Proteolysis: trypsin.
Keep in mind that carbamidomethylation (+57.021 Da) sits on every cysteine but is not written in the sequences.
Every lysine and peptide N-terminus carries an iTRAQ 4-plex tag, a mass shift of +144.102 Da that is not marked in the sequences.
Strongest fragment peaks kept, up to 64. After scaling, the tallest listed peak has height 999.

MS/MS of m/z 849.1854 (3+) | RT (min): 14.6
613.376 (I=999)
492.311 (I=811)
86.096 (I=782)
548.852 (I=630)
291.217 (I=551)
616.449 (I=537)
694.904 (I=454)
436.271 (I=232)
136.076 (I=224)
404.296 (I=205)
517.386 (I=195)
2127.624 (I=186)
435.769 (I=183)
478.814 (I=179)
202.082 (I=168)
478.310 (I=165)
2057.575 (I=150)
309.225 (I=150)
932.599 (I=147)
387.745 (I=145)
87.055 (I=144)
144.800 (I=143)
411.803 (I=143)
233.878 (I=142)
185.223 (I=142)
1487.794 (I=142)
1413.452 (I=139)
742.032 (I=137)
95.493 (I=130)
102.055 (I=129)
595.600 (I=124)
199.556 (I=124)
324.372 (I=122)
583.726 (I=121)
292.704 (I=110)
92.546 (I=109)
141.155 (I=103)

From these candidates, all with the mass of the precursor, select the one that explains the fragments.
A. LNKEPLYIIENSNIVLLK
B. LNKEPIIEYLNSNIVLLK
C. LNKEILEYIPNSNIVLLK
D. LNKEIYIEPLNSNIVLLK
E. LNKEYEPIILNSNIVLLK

Best fit: B

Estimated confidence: 0.99
Peak identities: 86.096 imm L/I | 87.055 imm N | 102.055 imm E | 136.076 imm Y | 202.082 int NS | 291.217 y(1) | 404.296 y(2) | 435.769 b(5)^2 | 492.311 b(6)^2 | 517.386 y(3) | 548.852 b(7)^2 | 613.376 b(8)^2 | 616.449 y(4) | 694.904 b(9)^2